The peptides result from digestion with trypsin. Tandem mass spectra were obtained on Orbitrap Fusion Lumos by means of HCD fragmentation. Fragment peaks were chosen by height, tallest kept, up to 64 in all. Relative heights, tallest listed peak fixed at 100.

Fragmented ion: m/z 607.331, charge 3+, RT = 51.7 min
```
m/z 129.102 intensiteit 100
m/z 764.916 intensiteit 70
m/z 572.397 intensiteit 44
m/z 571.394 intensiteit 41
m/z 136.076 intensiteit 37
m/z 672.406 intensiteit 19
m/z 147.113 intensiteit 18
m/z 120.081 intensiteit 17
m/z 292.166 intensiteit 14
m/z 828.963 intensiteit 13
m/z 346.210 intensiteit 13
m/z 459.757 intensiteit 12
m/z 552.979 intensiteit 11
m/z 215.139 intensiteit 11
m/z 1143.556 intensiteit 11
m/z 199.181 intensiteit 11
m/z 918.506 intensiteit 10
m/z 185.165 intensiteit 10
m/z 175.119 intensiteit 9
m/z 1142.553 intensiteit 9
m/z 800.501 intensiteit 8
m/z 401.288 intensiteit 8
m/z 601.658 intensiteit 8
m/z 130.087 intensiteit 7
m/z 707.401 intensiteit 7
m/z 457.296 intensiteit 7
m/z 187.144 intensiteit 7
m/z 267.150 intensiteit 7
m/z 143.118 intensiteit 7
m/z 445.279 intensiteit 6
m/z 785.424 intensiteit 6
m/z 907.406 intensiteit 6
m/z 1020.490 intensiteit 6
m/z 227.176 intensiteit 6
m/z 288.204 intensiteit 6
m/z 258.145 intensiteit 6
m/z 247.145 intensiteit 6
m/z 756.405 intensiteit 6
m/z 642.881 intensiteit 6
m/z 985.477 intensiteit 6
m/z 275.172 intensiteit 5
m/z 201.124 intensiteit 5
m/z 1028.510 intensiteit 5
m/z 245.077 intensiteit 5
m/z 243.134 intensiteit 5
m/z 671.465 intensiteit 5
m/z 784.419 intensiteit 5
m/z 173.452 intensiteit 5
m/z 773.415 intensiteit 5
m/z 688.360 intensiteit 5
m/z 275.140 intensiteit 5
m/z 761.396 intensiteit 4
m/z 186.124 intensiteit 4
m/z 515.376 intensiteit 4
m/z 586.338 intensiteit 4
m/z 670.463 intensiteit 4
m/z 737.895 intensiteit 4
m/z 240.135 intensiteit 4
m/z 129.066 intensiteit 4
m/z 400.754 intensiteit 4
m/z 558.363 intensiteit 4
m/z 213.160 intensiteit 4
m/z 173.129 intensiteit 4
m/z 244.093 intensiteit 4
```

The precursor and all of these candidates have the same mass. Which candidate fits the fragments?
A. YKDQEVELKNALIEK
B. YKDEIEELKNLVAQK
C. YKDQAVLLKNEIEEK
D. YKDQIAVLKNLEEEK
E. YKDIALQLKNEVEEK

B
Matching b and y ions: 5 for A, 20 for B, 5 for C, 5 for D and 5 for E.

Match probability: 0.99
Peak assignments:
147.11: y1
275.17: y2
346.21: y3
445.28: y4
558.36: y5
672.41: y6
800.50: y7
400.75: y7^2+
457.30: y8^2+
586.34: y10^2+
642.88: y11^2+
707.40: y12^2+
764.92: y13^2+
828.96: y14^2+
552.98: y14^3+
292.17: b2
907.41: b7
1020.49: b8
688.36: b11^2+
737.90: b12^2+
773.42: b13^2+
129.10: y1-H2O
130.09: y1-NH3
258.15: y2-NH3
756.41: y13-NH3^2+
275.14: b2-NH3
601.66: precursor-NH3^3+
185.17: int LV-CO
213.16: int LV
215.14: int EI-CO
243.13: int EI
245.08: int DE
136.08: imm. Y